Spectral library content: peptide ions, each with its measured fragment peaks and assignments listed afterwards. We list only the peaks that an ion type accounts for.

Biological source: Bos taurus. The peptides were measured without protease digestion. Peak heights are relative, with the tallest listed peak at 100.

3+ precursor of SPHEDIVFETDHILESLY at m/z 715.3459
110.071 12 imm(H)
120.080 5 imm(F)
136.075 26 imm(Y)
173.128 5 internal SL-CO
182.080 58 y1
201.123 4 internal SL
295.165 6 y2
322.150 5 b3
382.134 4 internal HED
495.221 3 internal HEDI
679.300 10 b6
778.370 12 b7
1054.475 8 b9
1270.554 9 b11
1389.606 5 b12-H2O
1407.610 34 b12
1520.697 51 b13
1633.781 41 b14
1762.821 53 b15
1831.842 100 b16-H2O
1849.849 64 b16
1944.937 17 b17-H2O
Probability correct: 0.99

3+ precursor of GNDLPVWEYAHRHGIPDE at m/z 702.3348
136.076 2 imm(Y)
155.045 2 b2-NH3
172.071 3 b2
270.071 2 b3-NH3
287.098 16 b3
360.139 6 y3
372.186 2 a4
400.182 1 b4
512.249 1 internal PVWE
667.300 1 y6
823.401 1 y7
844.400 2 y14-H2O^2+
960.460 1 y8
1031.491 1 y9
1194.561 2 y10
1491.676 2 y12-H2O
1608.747 4 y13
1705.802 100 y14
1818.884 12 y15
1933.912 17 y16
Probability correct: 0.99

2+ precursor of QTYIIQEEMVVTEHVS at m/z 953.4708
110.071 4 imm(H)
136.075 15 imm(Y)
202.118 5 a2
230.113 21 b2
265.117 5 internal TY
342.176 10 y3
365.182 4 a3
375.166 10 b3-H2O
378.202 5 internal TYI
393.175 21 b3
467.224 5 internal VTEH
471.218 9 y4
478.265 7 a4
488.251 10 b4-H2O
489.232 26 b4-NH3
506.260 25 b4
572.266 27 y5
602.317 8 b5-NH3
619.344 9 b5
671.335 19 y6
770.406 11 y7
901.445 14 y8
1030.489 18 y9
1159.516 31 y10
1270.567 17 y11-NH3
1287.588 34 y11
1288.581 54 y11 13C
1400.666 100 y12
1513.758 22 y13
1676.815 7 y14
1677.830 10 y14 13C
1683.804 17 b14-H2O
Probability correct: 0.99